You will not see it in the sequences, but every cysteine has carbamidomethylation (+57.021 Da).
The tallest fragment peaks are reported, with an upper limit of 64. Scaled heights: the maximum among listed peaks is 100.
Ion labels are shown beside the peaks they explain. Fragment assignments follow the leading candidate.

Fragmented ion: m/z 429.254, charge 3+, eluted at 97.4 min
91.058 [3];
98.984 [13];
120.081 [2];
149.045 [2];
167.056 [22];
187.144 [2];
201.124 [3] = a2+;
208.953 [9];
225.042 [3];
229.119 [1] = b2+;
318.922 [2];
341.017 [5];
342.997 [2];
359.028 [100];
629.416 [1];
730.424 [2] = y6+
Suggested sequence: IDITIQDALKR
Estimated probability: 60%
Measured neutral mass: 1284.740 Da

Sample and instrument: Taxonomy: Caenorhabditis elegans. Proteins were proteolysed with trypsin. The peptide ions were fragmented by HCD; the mass spectrometer was Q Exactive HF.